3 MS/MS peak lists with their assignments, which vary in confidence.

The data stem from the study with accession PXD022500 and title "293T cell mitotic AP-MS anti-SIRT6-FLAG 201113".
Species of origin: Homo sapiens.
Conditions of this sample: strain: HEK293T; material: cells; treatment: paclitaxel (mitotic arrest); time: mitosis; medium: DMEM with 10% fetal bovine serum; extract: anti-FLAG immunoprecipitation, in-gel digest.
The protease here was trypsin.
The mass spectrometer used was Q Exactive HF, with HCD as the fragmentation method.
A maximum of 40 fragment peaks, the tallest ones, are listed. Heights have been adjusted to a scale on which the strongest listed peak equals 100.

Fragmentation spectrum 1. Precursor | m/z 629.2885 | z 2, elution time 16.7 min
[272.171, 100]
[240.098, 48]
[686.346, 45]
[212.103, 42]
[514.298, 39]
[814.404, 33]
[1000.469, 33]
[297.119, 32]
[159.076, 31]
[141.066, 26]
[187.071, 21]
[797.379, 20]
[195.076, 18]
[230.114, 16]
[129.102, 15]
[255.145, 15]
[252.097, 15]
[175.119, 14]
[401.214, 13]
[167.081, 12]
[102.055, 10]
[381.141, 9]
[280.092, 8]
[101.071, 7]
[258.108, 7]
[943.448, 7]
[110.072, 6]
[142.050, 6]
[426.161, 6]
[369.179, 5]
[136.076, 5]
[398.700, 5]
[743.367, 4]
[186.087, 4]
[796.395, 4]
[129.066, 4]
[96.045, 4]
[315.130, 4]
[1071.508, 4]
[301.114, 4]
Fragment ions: 175.119 y1+ +R | 272.171 y2+ +P | 401.214 y3+ +E | 514.298 y4+ +I | 686.346 y6+ +GD | 814.404 y7+ +Q | 943.448 y8+ +E | 1000.469 y9+ +G | 1071.508 y10+ +A | 258.108 b2+ +E[Carbamidomethyl]A | 315.130 b3+ +G | 255.145 y2-NH3+ | 796.395 y7-H2O+ | 797.379 y7-NH3+ | 398.700 y7-H2O++ | 240.098 b2-H2O+ | 297.119 b3-H2O+ | 426.161 b4-H2O+ | 159.076 a1+ | 230.114 a2+ | 129.066 internal AG | 186.087 internal QG | 187.071 internal GE | 301.114 internal QGD | 101.071 Q immonium | 102.055 E immonium
Best match: E[Carbamidomethyl]AGEQGDIEPR [uncertain, 55%]; [Carbamidomethyl]-EAGEQGDIEPR [outside chance, 30%]
The site of the modification is ambiguous.

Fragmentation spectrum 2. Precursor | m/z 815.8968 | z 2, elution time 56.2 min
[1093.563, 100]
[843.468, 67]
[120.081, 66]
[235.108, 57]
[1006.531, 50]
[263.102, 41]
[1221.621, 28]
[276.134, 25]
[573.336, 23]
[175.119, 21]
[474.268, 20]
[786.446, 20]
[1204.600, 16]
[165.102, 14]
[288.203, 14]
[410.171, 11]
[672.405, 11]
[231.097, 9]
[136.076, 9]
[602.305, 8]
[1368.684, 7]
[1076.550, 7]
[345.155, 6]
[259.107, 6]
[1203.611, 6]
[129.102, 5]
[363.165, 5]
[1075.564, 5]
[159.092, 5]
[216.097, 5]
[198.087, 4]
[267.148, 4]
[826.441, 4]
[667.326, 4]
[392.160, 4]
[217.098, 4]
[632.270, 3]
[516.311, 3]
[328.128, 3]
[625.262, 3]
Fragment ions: 175.119 y1+ +R | 288.203 y2+ +L | 474.268 y3+ +E[Carbamidomethyl] | 573.336 y4+ +V | 672.405 y5+ +V | 786.446 y6+ +N | 843.468 y7+ +G | 1006.531 y8+ +Y | 1093.563 y9+ +S | 1221.621 y10+ +Q | 1368.684 y11+ +F | 263.102 b2+ +DF | 410.171 b3+ +F | 625.262 b5+ +QS | 826.441 y7-NH3+ | 1203.611 y10-H2O+ | 1204.600 y10-NH3+ | 602.305 y10-H2O++ | 392.160 b3-H2O+ | 235.108 a2+ | 198.087 internal QS-H2O | 216.097 internal QS | 276.134 internal FQ | 345.155 internal FQS-H2O | 363.165 internal FQS | 120.081 F immonium | 136.076 Y immonium
Best match: DFFQSYGNVVE[Carbamidomethyl]LR [probable, 90%]

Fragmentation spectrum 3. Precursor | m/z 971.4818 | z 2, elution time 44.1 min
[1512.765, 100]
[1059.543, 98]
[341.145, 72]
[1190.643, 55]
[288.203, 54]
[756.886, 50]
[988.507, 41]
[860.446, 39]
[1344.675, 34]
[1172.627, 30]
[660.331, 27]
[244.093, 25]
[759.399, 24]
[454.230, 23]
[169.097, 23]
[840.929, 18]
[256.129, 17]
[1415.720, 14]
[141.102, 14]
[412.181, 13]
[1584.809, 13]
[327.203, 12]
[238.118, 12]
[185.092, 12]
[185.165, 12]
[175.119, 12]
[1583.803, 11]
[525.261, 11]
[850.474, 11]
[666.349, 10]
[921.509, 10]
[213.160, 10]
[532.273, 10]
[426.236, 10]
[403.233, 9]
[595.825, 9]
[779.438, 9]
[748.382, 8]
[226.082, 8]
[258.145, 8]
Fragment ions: 175.119 y1+ +R | 288.203 y2+ +L | 403.233 y3+ +D | 532.273 y4+ +E | 660.331 y5+ +Q | 759.399 y6+ +V | 860.446 y7+ +T | 988.507 y8+ +Q | 1059.543 y9+ +A | 1172.627 y10+ +I | 1344.675 y11+ +D[Carbamidomethyl] | 1415.720 y12+ +A | 1512.765 y13+ +P | 756.886 y13++ | 1583.803 y14+ +A | 840.929 y15++ +P | 244.093 b3-H2O+ | 341.145 b4-H2O+ | 412.181 b5-H2O+ | 141.102 internal PA-CO | 169.097 internal PA | 185.092 internal SP | 238.118 internal SPA-H2O | 256.129 internal SPA | 454.230 internal PAD[Carbamidomethyl]I | 1584.809 y14+ M+1
Best match: SSSPAPAD[Carbamidomethyl]IAQTVQEDLR [probable, 90%]